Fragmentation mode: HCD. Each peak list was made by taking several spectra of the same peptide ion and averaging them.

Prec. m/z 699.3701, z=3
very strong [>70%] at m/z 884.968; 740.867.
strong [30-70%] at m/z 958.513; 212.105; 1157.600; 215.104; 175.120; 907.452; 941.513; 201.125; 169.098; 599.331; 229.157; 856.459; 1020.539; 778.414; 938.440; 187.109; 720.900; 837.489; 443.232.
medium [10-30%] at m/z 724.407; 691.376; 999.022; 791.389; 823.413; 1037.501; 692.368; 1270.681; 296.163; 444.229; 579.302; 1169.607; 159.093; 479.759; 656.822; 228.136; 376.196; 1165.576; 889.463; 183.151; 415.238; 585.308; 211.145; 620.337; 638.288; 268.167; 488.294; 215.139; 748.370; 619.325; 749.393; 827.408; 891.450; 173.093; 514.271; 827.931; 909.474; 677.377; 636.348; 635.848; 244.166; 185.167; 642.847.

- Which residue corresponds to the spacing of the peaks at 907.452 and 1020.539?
  The gap is 113.087, which matches leucine or isoleucine (L/I), residue mass 113.084.

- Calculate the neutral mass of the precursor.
  That works out to 2095.088 Da: (m/z − 1.00728) × 3.

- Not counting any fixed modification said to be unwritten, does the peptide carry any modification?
  None.

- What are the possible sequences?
  1. VDLGGVDGLLHITDMAWKR | 99%

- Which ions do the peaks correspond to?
  175.120 -> y1, 691.376 -> y5, 907.452 -> y7, 1020.539 -> y8, 1157.600 -> y9, 579.302 -> y9++, 1270.681 -> y10, 635.848 -> y10++, 720.900 -> y12++, 778.414 -> y13++, 856.459 -> y15++, 884.968 -> y16++, 941.513 -> y17++, 999.022 -> y18++, 215.104 -> b2, 187.109 -> a2, 215.139 -> internal-IT, 228.136 -> internal-LGG, 159.093 -> imm. W, 636.348 -> y10++ 13C, 692.368 -> y5 13C

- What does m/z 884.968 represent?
  You are looking at y16++ at m/z 884.968, which corresponds to the last 16 residues (GGVDGLLHITDMAWKR), charge 2+.

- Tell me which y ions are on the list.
  y1, y5, y7, y8, y9, y10, y12, y13, y15, y16, y17 and y18.

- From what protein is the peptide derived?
  Small ribosomal subunit protein bS1 (rpsA, P0AG67), residues 209 to 227.